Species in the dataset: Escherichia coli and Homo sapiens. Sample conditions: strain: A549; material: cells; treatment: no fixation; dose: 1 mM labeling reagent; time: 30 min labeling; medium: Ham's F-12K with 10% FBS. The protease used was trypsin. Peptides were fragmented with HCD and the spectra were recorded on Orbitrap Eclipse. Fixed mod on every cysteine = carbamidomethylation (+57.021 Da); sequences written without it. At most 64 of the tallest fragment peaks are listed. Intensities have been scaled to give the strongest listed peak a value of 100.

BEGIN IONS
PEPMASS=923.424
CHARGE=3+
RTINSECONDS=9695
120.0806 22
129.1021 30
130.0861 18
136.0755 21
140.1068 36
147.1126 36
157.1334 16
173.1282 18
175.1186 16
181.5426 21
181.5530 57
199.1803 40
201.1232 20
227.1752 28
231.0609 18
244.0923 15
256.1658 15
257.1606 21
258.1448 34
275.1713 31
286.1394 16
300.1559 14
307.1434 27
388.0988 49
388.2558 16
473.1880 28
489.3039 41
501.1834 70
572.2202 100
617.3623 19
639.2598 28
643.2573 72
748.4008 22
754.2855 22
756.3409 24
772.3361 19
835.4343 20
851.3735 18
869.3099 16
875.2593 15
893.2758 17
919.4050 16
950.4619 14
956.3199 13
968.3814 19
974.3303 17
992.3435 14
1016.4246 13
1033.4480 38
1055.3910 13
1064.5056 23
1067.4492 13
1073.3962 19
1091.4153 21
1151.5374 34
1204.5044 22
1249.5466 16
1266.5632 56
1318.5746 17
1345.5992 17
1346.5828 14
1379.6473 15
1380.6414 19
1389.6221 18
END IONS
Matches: {"LLEDGEDFNLGDALDSS(fo)NSMQTIQK": 0.80}
Neutral mass: 2767.250 Da
Peak assignments: 1266.5632 y11 | 489.3039 y4 | 199.1803 a2 | 1033.4480 b9 | 147.1126 y1 | 258.1448 y2-NH3 | 1151.5374 y10 | 275.1713 y2 | 129.1021 y1-H2O | 227.1752 b2 | 1064.5056 y9 | 748.4008 y6 | 120.0806 immonium F | 257.1606 y2-H2O | 835.4343 y7 | 1380.6414 y12 M+1 | 617.3623 y5 | 772.3361 b7 | 1389.6221 b13 | 130.0861 y1-NH3 | 1318.5746 b12 | 919.4050 b8 | 286.1394 int LGD | 388.2558 y3 | 1249.5466 y11-NH3 | 1379.6473 y12 | 244.0923 int GDA | 300.1559 int DAL | 1016.4246 b9-NH3